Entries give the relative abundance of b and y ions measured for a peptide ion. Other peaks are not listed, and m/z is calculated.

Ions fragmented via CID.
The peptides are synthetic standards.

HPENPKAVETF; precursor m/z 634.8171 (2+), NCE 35
235.12 [48] = b2 | 267.13 [16] = y2 | 288.13 [1] = b5^2 | 352.18 [1] = b6^2 | 364.16 [4] = b3 | 387.70 [1] = b7^2 | 396.18 [7] = y3 | 396.22 [7] = y7^2 | 437.23 [5] = b8^2 | 453.24 [2] = y8^2
478.20 [15] = b4 | 495.24 [3] = y4 | 501.75 [13] = b9^2 | 552.28 [45] = b10^2 | 566.28 [100] = y5 | 566.29 [100] = y10^2 | 575.26 [4] = b5 | 694.38 [7] = y6 | 703.35 [6] = b6 | 774.39 [5] = b7
791.43 [14] = y7 | 873.46 [22] = b8 | 905.47 [16] = y8 | 1002.50 [11] = b9 | 1034.52 [49] = y9 | 1103.55 [1] = b10 | 1131.57 [18] = y10

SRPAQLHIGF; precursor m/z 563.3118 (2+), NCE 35
166.09 [7] = y1 | 223.11 [4] = y2 | 244.14 [5] = b2 | 293.67 [1] = y5^2 | 327.19 [2] = b6^2 | 336.19 [6] = y3 | 341.19 [1] = b3 | 393.22 [1] = y7^2 | 395.72 [100] = b7^2 | 412.23 [2] = b4
452.26 [56] = b8^2 | 473.25 [8] = y4 | 480.77 [100] = b9^2 | 540.29 [46] = b5 | 586.33 [4] = y5 | 653.37 [22] = b6 | 714.39 [1] = y6 | 785.43 [1] = y7 | 790.43 [35] = b7 | 882.48 [11] = y8
903.52 [1] = b8 | 960.54 [13] = b9 | 1038.58 [1] = y9

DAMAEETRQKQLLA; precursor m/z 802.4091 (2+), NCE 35
316.22 [3] = y3 | 318.11 [20] = b3 | 389.15 [13] = b4 | 444.28 [7] = y4 | 479.30 [2] = y8^2 | 518.19 [12] = b5 | 543.82 [6] = y9^2 | 572.38 [12] = y5 | 580.77 [4] = b10^2 | 608.34 [14] = y10^2
643.86 [18] = y11^2 | 644.80 [68] = b11^2 | 647.23 [15] = b6 | 700.44 [15] = y6 | 701.34 [75] = b12^2 | 709.38 [16] = y12^2 | 744.90 [59] = y13^2 | 757.89 [100] = b13^2 | 856.54 [11] = y7 | 904.38 [43] = b8
957.58 [21] = y8 | 1032.44 [49] = b9 | 1086.63 [17] = y9 | 1160.54 [66] = b10 | 1215.67 [13] = y10 | 1286.71 [7] = y11 | 1288.59 [8] = b11 | 1401.68 [2] = b12 | 1417.75 [1] = y12

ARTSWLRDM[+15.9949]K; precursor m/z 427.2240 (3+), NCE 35
147.11 [1] = y1 | 165.10 [1] = b3^2 | 205.09 [1] = y3^2 | 208.62 [1] = b4^2 | 228.15 [1] = b2 | 283.14 [1] = y4^2 | 294.15 [29] = y2 | 301.66 [1] = b5^2 | 329.19 [1] = b3 | 339.68 [1] = y5^2
358.20 [1] = b6^2 | 409.18 [2] = y3 | 416.23 [2] = b4 | 432.72 [1] = y6^2 | 436.25 [1] = b7^2 | 493.76 [100] = b8^2 | 526.76 [1] = y8^2 | 565.28 [1] = y4 | 567.28 [7] = b9^2 | 602.30 [2] = b5
678.36 [1] = y5 | 715.39 [1] = b6 | 864.44 [1] = y6 | 871.49 [1] = b7

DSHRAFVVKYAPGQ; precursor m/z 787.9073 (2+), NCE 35
301.15 [48] = y3 | 340.13 [1] = b3 | 372.19 [18] = y4 | 407.20 [1] = b7^2 | 431.25 [1] = y8^2 | 456.74 [1] = b8^2 | 496.23 [3] = b4 | 520.79 [1] = b9^2 | 535.25 [5] = y5 | 540.30 [1] = y10^2
567.26 [2] = b5 | 602.32 [6] = b10^2 | 618.35 [1] = y11^2 | 637.84 [20] = b11^2 | 663.35 [27] = y6 | 686.36 [12] = b12^2 | 686.88 [12] = y12^2 | 714.33 [20] = b6 | 714.87 [20] = b13^2 | 730.39 [47] = y13^2
762.41 [11] = y7 | 813.40 [19] = b7 | 861.48 [4] = y8 | 912.47 [48] = b8 | 1008.55 [2] = y9 | 1040.56 [37] = b9 | 1079.59 [3] = y10 | 1203.63 [29] = b10 | 1235.69 [1] = y11 | 1274.66 [100] = b11
1372.75 [1] = y12 | 1428.74 [1] = b13

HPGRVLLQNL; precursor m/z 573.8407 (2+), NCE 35
235.12 [31] = b2 | 246.14 [4] = y2 | 274.16 [3] = b5^2 | 292.14 [1] = b3 | 374.20 [5] = y3 | 387.24 [3] = b7^2 | 428.27 [2] = y7^2 | 448.24 [2] = b4 | 451.27 [23] = b8^2 | 456.78 [3] = y8^2
487.29 [7] = y4 | 505.31 [100] = y9^2 | 508.29 [38] = b9^2 | 547.31 [5] = b5 | 600.37 [1] = y5 | 660.39 [8] = b6 | 699.44 [1] = y6 | 773.48 [10] = b7 | 855.54 [3] = y7 | 901.54 [17] = b8
912.56 [42] = y8 | 1009.62 [26] = y9 | 1015.58 [1] = b9